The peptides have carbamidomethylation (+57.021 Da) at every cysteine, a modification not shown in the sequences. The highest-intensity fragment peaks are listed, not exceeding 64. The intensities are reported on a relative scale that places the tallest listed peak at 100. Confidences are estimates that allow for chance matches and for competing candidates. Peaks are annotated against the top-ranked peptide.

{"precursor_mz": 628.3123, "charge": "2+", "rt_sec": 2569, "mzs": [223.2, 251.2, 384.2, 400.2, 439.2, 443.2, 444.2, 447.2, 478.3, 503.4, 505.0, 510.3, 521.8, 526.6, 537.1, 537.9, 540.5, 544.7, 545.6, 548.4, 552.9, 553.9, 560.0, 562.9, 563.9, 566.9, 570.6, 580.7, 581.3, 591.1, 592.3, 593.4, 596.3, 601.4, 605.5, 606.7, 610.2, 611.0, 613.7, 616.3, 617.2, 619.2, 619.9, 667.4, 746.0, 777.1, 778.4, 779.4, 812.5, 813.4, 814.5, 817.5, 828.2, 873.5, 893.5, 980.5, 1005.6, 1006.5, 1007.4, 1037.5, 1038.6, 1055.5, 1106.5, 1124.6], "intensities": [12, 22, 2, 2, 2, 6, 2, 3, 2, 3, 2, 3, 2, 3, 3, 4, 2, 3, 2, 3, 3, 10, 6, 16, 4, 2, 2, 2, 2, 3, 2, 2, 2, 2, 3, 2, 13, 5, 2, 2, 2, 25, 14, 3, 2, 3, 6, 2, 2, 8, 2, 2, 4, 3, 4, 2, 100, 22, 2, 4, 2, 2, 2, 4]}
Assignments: [(478.3, "y5"), (778.4, "b7"), (893.5, "b8 +D"), (980.5, "b9 +S"), (1124.6, "b11 +GS"), (562.9, "b11++"), (553.9, "b11-H2O++"), (619.2, "parent-H2O++"), (779.4, "b7 isotope")]
ID: TVTHPEIDSGSL
P(correct): 0.99
PTMs: none
Molecular formula: C53H86N14O21
Theoretical neutral mass: 1254.6092 Da
Precursor mass error: +0.7 ppm
Cleavages seen: 4 of 11

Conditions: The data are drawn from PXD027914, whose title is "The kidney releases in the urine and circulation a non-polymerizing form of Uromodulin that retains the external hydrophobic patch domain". Source organism: Homo sapiens. Experimental condition: method: Orbitrap Fusion Lumos, chymotrypsin digest, CID. Enzymatic digestion was performed using chymotrypsin. For these spectra the fragmentation method was CID. Fragments were measured at unit resolution, so match them within 0.5 m/z.